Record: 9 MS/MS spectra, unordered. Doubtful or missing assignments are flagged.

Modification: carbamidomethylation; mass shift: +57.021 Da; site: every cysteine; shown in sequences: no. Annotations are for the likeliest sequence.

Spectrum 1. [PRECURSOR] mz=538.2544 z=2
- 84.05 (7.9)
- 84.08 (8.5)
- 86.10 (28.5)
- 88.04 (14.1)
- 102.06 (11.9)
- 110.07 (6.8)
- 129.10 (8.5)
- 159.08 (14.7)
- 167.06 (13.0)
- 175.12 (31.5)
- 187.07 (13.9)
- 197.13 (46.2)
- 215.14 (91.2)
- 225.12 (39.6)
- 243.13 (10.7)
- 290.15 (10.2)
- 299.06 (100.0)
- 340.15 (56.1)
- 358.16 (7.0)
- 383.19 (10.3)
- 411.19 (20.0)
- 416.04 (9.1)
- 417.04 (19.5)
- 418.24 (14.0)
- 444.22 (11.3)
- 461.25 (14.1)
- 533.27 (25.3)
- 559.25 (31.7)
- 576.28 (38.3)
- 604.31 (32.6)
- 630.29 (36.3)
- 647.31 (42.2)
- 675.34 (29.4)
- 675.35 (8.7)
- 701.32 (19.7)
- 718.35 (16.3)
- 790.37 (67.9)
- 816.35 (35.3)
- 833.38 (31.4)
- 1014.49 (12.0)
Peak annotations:
175.12 → y1
290.15 → y2
461.25 → y3
576.28 → y4
647.31 → y5
718.35 → y6
833.38 → y7
243.13 → b2
358.16 → b3
444.22 → y3-NH3
559.25 → y4-NH3
630.29 → y5-NH3
701.32 → y6-NH3
816.35 → y7-NH3
225.12 → b2-H2O
340.15 → b3-H2O
411.19 → b4-H2O
102.06 → a1
215.14 → a2
159.08 → int. DA-CO
187.07 → int. DA
84.05 → imm E-H2O
86.10 → imm L/I
88.04 → imm D
Candidates: {"ELDAADK[Carbamyl]DR": "90%"}
Error: +0.1 ppm; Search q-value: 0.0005; Species: Enterobacter cloacae

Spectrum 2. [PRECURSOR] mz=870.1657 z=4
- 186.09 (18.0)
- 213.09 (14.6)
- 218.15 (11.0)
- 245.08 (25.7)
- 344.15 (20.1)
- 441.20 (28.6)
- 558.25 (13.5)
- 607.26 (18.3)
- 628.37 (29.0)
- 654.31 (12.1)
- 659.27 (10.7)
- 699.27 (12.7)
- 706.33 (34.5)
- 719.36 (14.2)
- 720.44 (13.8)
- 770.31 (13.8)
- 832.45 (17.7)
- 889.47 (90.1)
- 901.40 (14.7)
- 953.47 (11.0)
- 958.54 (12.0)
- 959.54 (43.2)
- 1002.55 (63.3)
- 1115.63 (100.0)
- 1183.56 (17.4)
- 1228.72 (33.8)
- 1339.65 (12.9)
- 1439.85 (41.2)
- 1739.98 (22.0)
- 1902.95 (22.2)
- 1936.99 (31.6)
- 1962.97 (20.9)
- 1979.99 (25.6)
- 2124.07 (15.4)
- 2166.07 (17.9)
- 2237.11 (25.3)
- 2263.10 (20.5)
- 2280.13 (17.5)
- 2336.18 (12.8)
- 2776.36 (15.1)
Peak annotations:
218.15 → y2
628.37 → y6
1979.99 → y17
2166.07 → y18
2280.13 → y19
245.08 → b2
344.15 → b3
659.27 → b5
953.47 → y16-NH3^2
1962.97 → y17-NH3
2263.10 → y19-NH3
441.20 → int. PDLD
654.31 → int. PDLDVN
Candidates: {"EDVWEPDLDVNWGDEK[Carbamyl]AWLTHRDPEALAK": "30%", "none of these": "70%"}

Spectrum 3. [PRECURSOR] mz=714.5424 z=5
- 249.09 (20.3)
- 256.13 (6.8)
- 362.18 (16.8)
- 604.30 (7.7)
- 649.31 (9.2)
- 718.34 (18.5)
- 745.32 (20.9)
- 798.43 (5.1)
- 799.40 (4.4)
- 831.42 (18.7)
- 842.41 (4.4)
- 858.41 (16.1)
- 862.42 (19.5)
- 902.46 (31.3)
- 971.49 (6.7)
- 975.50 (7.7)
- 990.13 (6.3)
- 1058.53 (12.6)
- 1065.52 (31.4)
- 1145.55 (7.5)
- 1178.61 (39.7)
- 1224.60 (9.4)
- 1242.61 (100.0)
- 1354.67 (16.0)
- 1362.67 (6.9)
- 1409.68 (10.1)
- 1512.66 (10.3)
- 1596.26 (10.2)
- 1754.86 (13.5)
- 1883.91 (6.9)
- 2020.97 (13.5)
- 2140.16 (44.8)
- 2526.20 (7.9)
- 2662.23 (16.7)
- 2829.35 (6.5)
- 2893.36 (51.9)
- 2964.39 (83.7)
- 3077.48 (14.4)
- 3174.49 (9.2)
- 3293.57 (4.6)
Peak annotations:
649.31 → y5
862.42 → y7
975.50 → y8
1354.67 → y12
842.41 → y15^2
1754.86 → y16
1883.91 → y17
2020.97 → y18
798.43 → y7-CH4SO
Candidates: {"K[Succinyl]TNLAGLMDGYFHHEASIEGGQHLNVNVM[Oxidation]NR": "35%", "none of these": "65%"}

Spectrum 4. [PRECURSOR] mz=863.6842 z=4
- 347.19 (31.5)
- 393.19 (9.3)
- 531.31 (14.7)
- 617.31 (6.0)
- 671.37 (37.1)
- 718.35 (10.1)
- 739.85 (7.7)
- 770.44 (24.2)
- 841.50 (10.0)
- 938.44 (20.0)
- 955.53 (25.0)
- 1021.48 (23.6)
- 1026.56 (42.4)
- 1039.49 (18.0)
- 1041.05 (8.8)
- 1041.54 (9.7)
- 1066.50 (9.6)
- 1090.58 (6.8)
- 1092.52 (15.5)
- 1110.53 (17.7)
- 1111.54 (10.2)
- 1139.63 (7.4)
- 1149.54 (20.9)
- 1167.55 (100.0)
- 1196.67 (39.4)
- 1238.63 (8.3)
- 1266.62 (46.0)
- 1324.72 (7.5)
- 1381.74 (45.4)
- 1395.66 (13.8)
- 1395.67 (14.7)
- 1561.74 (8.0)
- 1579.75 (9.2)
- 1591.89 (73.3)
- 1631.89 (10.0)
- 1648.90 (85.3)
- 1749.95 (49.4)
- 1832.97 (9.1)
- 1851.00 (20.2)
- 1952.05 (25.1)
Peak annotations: none
Candidates: unidentified

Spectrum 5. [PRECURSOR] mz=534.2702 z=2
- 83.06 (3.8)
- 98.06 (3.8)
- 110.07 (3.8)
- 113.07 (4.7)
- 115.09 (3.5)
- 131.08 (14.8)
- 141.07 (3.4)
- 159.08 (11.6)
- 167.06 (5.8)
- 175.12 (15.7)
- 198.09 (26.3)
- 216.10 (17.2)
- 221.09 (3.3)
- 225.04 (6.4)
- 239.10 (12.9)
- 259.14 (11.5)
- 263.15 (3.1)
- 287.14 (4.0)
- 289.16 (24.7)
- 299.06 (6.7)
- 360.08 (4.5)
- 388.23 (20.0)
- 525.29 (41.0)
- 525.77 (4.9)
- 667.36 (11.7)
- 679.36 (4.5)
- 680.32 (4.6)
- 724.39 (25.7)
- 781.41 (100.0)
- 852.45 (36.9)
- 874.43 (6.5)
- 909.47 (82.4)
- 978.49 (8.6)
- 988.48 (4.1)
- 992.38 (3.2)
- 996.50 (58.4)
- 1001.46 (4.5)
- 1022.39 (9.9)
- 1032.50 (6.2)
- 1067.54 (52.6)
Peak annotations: none
Candidates: unknown

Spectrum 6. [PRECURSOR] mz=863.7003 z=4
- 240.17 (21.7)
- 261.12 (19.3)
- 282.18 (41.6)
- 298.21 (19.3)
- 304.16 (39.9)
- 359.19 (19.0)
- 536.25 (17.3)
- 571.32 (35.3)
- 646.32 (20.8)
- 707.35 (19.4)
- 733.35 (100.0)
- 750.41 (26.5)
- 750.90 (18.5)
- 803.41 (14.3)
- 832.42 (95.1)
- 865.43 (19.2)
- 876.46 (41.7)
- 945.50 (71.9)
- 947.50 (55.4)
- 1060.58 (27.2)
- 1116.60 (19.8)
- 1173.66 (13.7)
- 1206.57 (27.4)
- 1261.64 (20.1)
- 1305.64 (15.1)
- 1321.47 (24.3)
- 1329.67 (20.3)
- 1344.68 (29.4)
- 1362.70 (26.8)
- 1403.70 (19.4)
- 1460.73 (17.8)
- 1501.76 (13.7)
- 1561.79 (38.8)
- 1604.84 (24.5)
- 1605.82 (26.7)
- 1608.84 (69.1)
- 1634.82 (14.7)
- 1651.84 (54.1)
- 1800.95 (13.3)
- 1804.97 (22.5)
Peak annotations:
304.16 → y2
646.32 → y5
733.35 → y6
832.42 → y7
945.50 → y8
1116.60 → y9
1651.84 → y13
1261.64 → b11
1362.70 → b12
1604.84 → b14
1800.95 → b16
1634.82 → y13-NH3
282.18 → b3-H2O
1344.68 → b12-H2O
261.12 → int. PY
536.25 → int. PYFQ
707.35 → int. PYFQK[Carbamyl]
Candidates: {"ISVVGIYRDEETLEPVPYFQK[Carbamyl]LVSNIDER": "40%", "none of these": "60%"}

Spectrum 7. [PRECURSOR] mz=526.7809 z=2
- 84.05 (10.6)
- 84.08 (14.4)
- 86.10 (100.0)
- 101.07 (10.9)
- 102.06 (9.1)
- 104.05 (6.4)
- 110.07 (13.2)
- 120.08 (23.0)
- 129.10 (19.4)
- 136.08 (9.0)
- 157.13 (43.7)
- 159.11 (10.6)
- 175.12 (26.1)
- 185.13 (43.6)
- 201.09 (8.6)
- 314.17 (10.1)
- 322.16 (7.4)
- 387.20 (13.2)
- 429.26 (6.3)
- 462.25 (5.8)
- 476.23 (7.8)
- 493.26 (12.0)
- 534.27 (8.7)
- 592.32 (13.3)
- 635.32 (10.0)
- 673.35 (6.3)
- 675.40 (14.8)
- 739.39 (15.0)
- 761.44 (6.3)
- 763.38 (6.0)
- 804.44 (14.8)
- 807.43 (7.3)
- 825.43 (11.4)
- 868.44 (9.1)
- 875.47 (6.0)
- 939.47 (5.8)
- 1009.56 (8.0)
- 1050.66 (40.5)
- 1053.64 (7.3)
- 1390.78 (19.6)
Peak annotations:
175.12 → y1
322.16 → y2
493.26 → y3
592.32 → y4
739.39 → y5
868.44 → y6
939.47 → y7
185.13 → b2
314.17 → b3
429.26 → y3-CH4SO
476.23 → y3-NH3
675.40 → y5-CH4SO
804.44 → y6-CH4SO
157.13 → a2
201.09 → int. AE
84.05 → imm E-H2O
86.10 → imm L/I
102.06 → imm E
104.05 → imm M
120.08 → imm F
Candidates: {"LAEFVK[Carbamyl]M[Oxidation]R": "90%"}
Error: -1.1 ppm; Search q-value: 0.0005

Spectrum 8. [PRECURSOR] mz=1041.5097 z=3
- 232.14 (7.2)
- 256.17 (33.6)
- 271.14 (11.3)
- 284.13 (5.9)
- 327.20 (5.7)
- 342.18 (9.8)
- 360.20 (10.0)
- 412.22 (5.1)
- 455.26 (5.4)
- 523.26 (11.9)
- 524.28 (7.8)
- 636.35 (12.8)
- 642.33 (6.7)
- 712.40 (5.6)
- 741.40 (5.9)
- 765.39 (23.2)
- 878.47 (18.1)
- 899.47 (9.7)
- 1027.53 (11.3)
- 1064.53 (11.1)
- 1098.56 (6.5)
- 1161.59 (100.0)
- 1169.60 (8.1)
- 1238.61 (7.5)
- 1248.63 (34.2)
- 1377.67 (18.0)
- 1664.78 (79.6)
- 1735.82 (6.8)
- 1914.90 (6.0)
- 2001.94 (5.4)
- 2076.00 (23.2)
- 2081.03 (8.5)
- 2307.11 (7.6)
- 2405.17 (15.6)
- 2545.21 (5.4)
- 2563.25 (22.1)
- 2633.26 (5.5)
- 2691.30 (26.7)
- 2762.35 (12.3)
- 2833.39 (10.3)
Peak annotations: none
Candidates: none found

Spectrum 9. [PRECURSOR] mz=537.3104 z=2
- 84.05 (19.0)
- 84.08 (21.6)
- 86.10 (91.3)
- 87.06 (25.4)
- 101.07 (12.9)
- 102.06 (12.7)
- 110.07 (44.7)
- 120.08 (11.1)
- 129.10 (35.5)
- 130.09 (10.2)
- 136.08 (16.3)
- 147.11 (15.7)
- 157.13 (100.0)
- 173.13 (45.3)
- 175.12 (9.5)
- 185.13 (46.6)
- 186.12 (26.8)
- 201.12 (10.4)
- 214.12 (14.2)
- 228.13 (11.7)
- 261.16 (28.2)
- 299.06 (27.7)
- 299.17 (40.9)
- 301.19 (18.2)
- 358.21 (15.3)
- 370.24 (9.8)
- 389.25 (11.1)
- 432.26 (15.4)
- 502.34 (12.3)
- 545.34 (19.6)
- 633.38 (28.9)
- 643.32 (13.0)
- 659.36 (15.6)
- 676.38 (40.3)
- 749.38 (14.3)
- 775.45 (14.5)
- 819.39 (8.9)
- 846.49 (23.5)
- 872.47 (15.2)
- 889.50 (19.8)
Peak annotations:
147.11 → y1
261.16 → y2
432.26 → y3
545.34 → y4
676.38 → y5
775.45 → y6
889.50 → y7
185.13 → b2
299.17 → b3
129.10 → y1-H2O
130.09 → y1-NH3
659.36 → y5-NH3
872.47 → y7-NH3
157.13 → a2
186.12 → int. NV-CO
214.12 → int. NV
228.13 → int. LN
84.08 → imm K-NH3
86.10 → imm L/I
87.06 → imm N
Candidates: {"ALNVMLK[Carbamyl]NK": "90%"}
Error: -0.0 ppm; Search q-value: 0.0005

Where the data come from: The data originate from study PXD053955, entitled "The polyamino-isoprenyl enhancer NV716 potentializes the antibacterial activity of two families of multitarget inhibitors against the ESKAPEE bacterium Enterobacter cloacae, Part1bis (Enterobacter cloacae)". Material from Enterobacter cloacae was analysed. The study tests whether the membrane-permeabilizing enhancer NV716 lets oxadiazolone (OX) and cyclipostin/cyclophostin (CyC) inhibitors act on Enterobacter cloacae. It identifies their protein targets by click-chemistry activity-based protein profiling. Cultures were treated with alkyne probes iBPyneOX or CyC32yne plus NV716, or DMSO plus NV716 as the control. Biotin-clicked proteins were enriched on streptavidin and compared by label-free quantification. Proteins were cut into peptides with trypsin. Instrument: Q Exactive Plus. Fragment m/z values are singly charged equivalents where a charge could be assigned, and as recorded otherwise.